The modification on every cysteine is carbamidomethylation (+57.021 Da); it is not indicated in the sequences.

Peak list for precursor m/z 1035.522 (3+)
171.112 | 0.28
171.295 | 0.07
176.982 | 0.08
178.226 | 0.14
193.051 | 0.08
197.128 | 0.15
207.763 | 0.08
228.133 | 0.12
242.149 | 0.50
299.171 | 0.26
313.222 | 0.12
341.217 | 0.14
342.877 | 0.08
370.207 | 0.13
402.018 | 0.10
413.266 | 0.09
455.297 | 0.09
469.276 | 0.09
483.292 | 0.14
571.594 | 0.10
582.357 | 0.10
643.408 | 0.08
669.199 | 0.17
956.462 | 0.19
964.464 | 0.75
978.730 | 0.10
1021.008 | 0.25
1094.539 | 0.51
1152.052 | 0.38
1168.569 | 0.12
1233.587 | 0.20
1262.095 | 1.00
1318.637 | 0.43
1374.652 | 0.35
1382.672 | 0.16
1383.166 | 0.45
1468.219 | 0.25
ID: AVAVQLGYDFLPGTTVNRYCSSSLQTTR
Confidence: 90%
Modified residues: only the fixed ones; Chemical formula: C135H214N38O44S; Theoretical neutral mass: 3103.5397 Da; Explained intensity: 69%; Backbone bonds with an ion: 10 of 27; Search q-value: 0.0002; Species: Mycolicibacterium smegmatis; Residues the ladder does not order: A1-V2, P12-R28
Peak assignments:
ion	m/z
b2	171.112
int. VQ	228.133
b3	242.149
int. AVQ	299.171
a4	313.222
b4	341.217
b5	469.276
b6	582.357
y17^2	964.464
y18^2	1021.008
y19^2	1094.539
y20^2	1152.052
y21^2	1233.587
y22^2	1262.095
y23^2	1318.637
y24^2	1382.672
y24^2 M+1	1383.166

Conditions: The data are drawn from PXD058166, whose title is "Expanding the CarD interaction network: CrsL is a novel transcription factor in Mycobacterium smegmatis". Sample: Mycolicibacterium smegmatis. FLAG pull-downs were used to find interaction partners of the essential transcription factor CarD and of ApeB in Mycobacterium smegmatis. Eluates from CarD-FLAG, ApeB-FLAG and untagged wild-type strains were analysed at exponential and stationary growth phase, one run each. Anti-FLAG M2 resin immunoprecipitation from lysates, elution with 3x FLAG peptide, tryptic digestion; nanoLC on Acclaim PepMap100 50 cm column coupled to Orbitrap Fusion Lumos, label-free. Proteins were subjected to digestion with trypsin. Fragmentation was carried out by HCD, with Orbitrap Fusion Lumos as the instrument.